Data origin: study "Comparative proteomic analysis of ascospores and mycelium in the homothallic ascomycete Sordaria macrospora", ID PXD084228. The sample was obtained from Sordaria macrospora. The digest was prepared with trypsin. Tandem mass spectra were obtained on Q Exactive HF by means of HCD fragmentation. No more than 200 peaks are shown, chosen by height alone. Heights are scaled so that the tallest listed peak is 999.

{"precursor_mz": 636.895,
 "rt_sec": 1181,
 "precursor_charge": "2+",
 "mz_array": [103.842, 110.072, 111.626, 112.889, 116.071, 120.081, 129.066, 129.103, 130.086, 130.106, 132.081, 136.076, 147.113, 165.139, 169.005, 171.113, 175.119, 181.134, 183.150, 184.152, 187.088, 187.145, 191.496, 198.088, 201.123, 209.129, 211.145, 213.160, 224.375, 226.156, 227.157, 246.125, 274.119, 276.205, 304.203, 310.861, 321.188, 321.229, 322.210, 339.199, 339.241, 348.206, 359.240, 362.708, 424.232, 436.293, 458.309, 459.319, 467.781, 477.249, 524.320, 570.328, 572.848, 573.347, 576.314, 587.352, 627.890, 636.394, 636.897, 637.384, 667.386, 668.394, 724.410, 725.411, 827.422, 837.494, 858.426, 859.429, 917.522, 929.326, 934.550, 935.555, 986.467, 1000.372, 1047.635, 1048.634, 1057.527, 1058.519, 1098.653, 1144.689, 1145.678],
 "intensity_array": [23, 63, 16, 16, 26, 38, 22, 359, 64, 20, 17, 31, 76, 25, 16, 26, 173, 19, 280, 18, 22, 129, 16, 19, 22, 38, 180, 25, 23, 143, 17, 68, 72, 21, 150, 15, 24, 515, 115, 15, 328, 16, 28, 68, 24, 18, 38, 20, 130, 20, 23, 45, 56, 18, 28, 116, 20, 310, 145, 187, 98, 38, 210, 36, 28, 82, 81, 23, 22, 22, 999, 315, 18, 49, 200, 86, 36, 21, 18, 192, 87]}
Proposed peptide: KPLPIHEVIAR
Conf.: secure
PTMs: none
Molecular formula: C59H101N17O14
Theoretical neutral mass: 1271.7714 Da
From protein: methylcrotonoyl-CoA carboxylase (SMACR_05026, A0A8S9A7U3)
Position in protein: 389-399
Taxon: Sordaria macrospora
Stretches of unproven order: I9-A10
Fragment matches:
- 110.072: immonium H
- 175.119: y1
- 183.150: int. PL-CO
- 184.152: int. PL-CO isotope
- 209.129: b2-NH3
- 211.145: int. PL
- 213.160: int. VI
- 226.156: b2
- 321.229: b3-H2O
- 322.210: b3-NH3
- 339.241: b3
- 348.206: int. PIH
- 359.240: y3
- 362.708: y6^2
- 436.293: b4
- 458.309: y4
- 467.781: y8^2
- 477.249: int. PIHE
- 524.320: y9^2
- 570.328: y5-NH3
- 572.848: y10^2
- 573.347: y10^2 isotope
- 576.314: int. PIHEV
- 587.352: y5
- 627.890: p-H2O^2
- 636.897: p^2
- 724.410: y6
- 725.411: y6 isotope
- 837.494: y7
- 917.522: y8-NH3
- 934.550: y8
- 935.555: y8 isotope
- 1047.635: y9
- 1048.634: y9 isotope
- 1098.653: b10
- 1144.689: y10